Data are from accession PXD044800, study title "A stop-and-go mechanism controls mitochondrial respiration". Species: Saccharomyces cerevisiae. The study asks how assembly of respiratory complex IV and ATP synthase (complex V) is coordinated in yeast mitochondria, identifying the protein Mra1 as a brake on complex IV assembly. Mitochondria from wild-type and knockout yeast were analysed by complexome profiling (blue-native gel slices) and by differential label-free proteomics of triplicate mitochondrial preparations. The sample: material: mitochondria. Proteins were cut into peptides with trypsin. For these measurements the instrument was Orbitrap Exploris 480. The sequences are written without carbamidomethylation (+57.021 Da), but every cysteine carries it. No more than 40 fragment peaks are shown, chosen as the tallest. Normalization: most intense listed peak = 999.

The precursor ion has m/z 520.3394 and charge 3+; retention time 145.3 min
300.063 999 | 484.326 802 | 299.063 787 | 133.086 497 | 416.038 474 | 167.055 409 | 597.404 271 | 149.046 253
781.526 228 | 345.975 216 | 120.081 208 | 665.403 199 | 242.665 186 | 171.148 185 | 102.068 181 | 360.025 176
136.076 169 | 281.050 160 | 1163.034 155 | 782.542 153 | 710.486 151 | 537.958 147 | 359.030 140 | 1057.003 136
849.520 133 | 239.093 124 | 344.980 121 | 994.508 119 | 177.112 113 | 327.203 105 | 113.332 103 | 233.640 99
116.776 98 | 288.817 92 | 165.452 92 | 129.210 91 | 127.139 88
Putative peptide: VVQPQLLALLPIVR
Probability correct: 90%
Chemical formula: C74H131N19O17
Mass error: -0.4 ppm
Explained intensity: 26%
Organism: Saccharomyces cerevisiae
Neutral mass: 1557.996 Da
Order taken from the database: V1-Q3, P4-L6, P11-R14
Annotated peaks: 171.148 is a(2)+, 242.665 is y(4)++, 327.203 is b(3)+, 484.326 is y(4)+, 597.404 is y(5)+, 665.403 is b(6)+, 710.486 is y(6)+, 781.526 is y(7)+, 849.520 is b(8)+